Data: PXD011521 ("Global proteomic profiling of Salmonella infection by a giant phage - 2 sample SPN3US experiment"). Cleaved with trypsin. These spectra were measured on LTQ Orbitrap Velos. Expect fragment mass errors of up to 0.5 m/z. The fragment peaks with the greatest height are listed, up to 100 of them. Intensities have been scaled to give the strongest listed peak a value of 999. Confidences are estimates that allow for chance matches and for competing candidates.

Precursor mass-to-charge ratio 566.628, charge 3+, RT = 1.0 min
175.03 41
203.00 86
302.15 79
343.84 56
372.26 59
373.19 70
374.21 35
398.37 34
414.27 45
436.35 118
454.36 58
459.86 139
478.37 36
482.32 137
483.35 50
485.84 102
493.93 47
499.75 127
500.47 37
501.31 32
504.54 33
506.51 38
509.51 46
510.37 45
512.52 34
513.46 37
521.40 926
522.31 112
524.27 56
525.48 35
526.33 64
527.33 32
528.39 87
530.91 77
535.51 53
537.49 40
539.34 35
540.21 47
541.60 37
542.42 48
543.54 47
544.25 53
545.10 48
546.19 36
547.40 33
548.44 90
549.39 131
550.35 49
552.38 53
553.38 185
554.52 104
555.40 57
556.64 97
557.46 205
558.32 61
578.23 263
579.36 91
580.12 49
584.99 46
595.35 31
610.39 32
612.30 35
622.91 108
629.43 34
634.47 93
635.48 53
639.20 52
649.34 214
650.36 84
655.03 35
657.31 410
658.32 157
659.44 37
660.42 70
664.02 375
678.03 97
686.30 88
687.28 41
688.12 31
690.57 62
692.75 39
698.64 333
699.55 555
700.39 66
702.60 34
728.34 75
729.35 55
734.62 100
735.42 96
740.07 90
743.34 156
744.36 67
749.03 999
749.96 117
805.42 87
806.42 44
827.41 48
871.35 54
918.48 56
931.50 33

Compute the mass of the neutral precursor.
With 1.00728 as the proton mass, (m/z − 1.00728) × 3 = 1696.862 Da.

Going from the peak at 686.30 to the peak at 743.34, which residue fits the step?
The observed gap, 57.04, agrees with the residue mass of glycine (G), 57.02.

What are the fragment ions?
686.30 y6, 743.34 y7, 871.35 y8, 436.35 y8^2+, 485.84 y9^2+, 521.40 y10^2+, 578.23 y11^2+, 634.47 y12^2+, 678.03 y13^2+, 734.62 y14^2+, 544.25 b5, 657.31 b6, 728.34 b7, 827.41 b8, 203.00 a2 or y3^2+, 658.32 b6 M+1, 687.28 y6 M+1, 744.36 y7 M+1

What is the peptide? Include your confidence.
DDLSLIAVQGPNAQEK
Probability correct: 0.90

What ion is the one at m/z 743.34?
Ion: y7. m/z: 743.34. Corresponds to the last 7 residues (GPNAQEK), charge 1+.

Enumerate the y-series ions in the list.
y6, y7, y8, y9, y10, y11, y12, y13 and y14.

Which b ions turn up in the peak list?
b5, b6, b7 and b8.

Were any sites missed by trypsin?
No, none.